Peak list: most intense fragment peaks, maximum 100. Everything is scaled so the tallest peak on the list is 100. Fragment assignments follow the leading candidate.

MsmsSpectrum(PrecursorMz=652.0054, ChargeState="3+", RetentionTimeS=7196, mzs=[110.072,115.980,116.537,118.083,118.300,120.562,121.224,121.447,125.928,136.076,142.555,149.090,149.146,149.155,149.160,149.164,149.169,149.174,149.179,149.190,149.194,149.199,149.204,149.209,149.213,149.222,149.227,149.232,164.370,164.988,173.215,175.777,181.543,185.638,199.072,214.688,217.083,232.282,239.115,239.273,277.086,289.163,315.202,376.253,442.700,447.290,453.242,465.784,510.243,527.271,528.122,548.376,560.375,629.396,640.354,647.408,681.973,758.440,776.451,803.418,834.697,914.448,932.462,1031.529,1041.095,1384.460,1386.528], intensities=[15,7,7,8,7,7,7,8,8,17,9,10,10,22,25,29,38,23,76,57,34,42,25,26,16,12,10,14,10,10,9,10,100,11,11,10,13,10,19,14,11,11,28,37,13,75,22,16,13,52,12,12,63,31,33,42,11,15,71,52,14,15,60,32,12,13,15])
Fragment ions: 289.16 y2 +NR | 527.27 y4 +TH | 640.35 y5 +I | 803.42 y6 +Y | 932.46 y7 +E | 1031.53 y8 +V | 376.25 b1 +[TMTpro]-A | 447.29 b2 +A | 560.38 b3 +L | 647.41 b4 +S | 776.45 b5 +E | 510.24 y4-NH3 | 914.45 y7-H2O | 629.40 b4-H2O | 758.44 b5-H2O | 199.07 SE-H2O internal | 217.08 SE internal | 239.12 TH internal | 277.09 EM[Oxidation] internal | 110.07 imm(H) | 136.08 imm(Y)
Leading candidate: [TMTpro]-AALSEM[Oxidation]VEYITHNR
Assignment confidence: 0.99
PTMs: a TMTpro tag on the N-terminus and oxidation on M6; Calculated monoisotopic mass: 1952.9951 Da; Precursor error: -0.3 ppm; Measured neutral mass: 1952.994 Da

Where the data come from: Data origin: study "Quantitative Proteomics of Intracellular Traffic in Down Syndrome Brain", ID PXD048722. The origin of the sample is Mus musculus. Sample details: strain: Ts65Dn x B6C3F1 offspring; material: cerebral cortex synaptic fraction; extract: Triton-insoluble synaptic fraction. The protein sample was treated with trypsin for digestion. The experiment used Orbitrap Fusion as its mass spectrometer.